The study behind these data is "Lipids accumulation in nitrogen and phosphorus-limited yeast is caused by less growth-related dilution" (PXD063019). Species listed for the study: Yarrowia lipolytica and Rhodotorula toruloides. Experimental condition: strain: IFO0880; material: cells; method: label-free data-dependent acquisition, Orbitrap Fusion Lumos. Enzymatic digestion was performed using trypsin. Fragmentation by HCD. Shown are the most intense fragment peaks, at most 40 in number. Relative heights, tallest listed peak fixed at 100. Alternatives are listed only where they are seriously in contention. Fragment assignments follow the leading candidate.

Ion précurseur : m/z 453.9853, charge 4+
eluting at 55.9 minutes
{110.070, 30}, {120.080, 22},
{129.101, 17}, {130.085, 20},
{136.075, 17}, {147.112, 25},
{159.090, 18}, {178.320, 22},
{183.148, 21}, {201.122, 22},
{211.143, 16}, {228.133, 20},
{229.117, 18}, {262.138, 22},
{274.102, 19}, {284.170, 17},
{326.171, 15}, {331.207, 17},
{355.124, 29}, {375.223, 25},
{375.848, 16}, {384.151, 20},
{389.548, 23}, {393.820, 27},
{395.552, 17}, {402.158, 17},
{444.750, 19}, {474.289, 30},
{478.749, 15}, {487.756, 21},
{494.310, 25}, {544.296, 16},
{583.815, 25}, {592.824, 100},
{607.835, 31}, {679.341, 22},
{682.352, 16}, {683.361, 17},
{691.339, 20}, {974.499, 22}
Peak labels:
- 147.112: y(1)
- 284.170: y(2)
- 494.310: y(4)
- 974.499: y(8)
- 487.756: y(8)++
- 544.296: y(9)++
- 592.824: y(10)++
- 395.552: y(10)+++
- 402.158: b(5)
- 129.101: y(1)-H2O
- 130.085: y(1)-NH3
- 478.749: y(8)-H2O++
- 583.815: y(10)-H2O++
- 384.151: b(5)-H2O
- 183.148: internal PL-CO
- 201.122: internal DL-CO
- 211.143: internal PL
- 228.133: internal LN
- 229.117: internal DL
- 274.102: internal SAD
- 326.171: internal PLD
- 691.339: internal PLDLDH
- 110.070: immonium H
Sequences that fit:
  AGSADLNPLDLDHPIHK: 0.90
Mods: none
Molecular formula: C79H125N23O26
Calculated mass: 1811.9166 Da
Share of listed intensity explained: 59%
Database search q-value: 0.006
Protein's organism: Rhodotorula toruloides
Observed mass: 1811.912 Da